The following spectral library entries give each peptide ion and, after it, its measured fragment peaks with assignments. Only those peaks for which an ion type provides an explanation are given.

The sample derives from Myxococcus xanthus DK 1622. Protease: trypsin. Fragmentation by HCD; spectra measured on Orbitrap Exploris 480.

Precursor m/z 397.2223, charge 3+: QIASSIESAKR
286.188[16] <y2-17>
286.661[153] <y5-18^2>
295.176[63] <b3-18>
295.667[107] <y5^2>
296.161[88] <b3-17>
303.213[73] <y2>
313.188[44] <b3>
316.841[17] <y9^3>
330.169[14] <int(SIE)>
343.203[11] <y6-18^2>
352.209[205] <y6^2>
374.251[119] <y3>
382.208[37] <b4-18>
386.717[74] <y7-18^2>
391.219[835] <precursor-18^3>
430.235[110] <y8-18^2>
439.241[670] <y8^2>
443.275[23] <y4-18>
461.283[747] <y4>
465.755[96] <y9-18^2>
469.240[322] <b5-18>
474.760[624] <y9^2>
487.251[33] <b5>
531.298[24] <y10^2>
572.316[153] <y5-18>
582.324[78] <b6-18>
590.326[999] <y5>
703.409[180] <y6>
711.366[47] <b7-18>
772.424[20] <y7-18>
790.445[183] <y7>
877.470[55] <y8>
P(correct): 99%

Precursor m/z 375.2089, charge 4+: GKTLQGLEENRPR
255.145[27] <y2-17>
269.158[44] <b3-18>
271.662[140] <y4^2>
272.168[141] <y2>
287.172[67] <b3>
336.183[130] <y5^2>
391.701[77] <y6-18^2>
400.257[102] <b4>
400.704[514] <y6^2>
457.246[176] <y7^2>
485.757[999] <y8^2>
541.274[342] <y9-17^2>
549.788[41] <y9^2>
568.312[30] <b6-17>
654.337[53] <y5-17>
783.376[56] <y6-17>
P(correct): 99%

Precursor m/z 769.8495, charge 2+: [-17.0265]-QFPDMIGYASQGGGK
259.109[12] <b2>
261.155[45] <y3>
318.178[119] <y4>
344.127[163] <int(PDM)>
356.160[19] <b3>
446.235[45] <y5>
457.212[45] <int(PDMI)>
471.187[709] <b4>
514.234[17] <int(PDMIG)>
533.268[137] <y6>
574.231[42] <a5>
602.228[206] <b5>
604.306[219] <y7>
631.799[11] <y13-18^2>
640.802[118] <y13^2>
677.294[19] <int(PDMIGY)>
687.318[20] <a6>
715.315[40] <b6>
767.369[125] <y8>
772.328[48] <b7>
806.383[21] <y9-18>
807.368[24] <y9-17>
824.390[999] <y9>
937.474[268] <y10>
1068.513[68] <y11>
1183.540[47] <y12>
P(correct): 99%